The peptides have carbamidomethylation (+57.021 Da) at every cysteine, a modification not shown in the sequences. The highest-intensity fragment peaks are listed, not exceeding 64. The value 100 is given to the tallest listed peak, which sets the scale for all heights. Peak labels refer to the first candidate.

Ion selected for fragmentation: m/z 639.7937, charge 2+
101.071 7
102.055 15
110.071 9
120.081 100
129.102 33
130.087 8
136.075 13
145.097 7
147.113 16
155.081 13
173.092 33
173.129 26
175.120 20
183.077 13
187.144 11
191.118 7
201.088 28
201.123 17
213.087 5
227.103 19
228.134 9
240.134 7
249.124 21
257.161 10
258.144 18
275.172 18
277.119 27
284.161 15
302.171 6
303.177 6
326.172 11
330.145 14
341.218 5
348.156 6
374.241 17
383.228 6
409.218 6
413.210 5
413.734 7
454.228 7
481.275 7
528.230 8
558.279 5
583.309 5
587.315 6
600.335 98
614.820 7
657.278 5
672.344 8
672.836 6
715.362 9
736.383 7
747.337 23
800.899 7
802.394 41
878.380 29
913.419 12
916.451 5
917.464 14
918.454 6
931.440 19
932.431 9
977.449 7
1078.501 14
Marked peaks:
147.113	y1 +K
275.172	y2 +Q
374.241	y3 +V
600.335	y5 +PE
715.362	y6 +D
802.394	y7 +S
931.440	y8 +E
1078.501	y9 +F
201.088	b2 +EA
348.156	b3 +F
129.102	y1-H2O
130.087	y1-NH3
257.161	y2-H2O
258.144	y2-NH3
583.309	y5-NH3
913.419	y8-H2O
183.077	b2-H2O
330.145	b3-H2O
102.055	a1
173.092	a2
213.087	int. DP
227.103	int. PE
228.134	int. VQ
249.124	int. FE-CO
277.119	int. FE
326.172	int. PEV
454.228	int. PEVQ
101.071	imm. Q
120.081	imm. F
Potential peptides:
#1 EAFESDPEVQK | 99%
Mods: none | Molecular formula: C55H83N13O22 | Calculated mass: 1277.5776 Da | Intensity explained: 65% | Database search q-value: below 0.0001 | Order taken from the database: E1-A2, P7-E8

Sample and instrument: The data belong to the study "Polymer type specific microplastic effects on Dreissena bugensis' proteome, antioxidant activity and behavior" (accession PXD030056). Species of origin: Dreissena rostriformis bugensis. The sample was digested using trypsin. The peptides were measured on Q Exactive HF-X.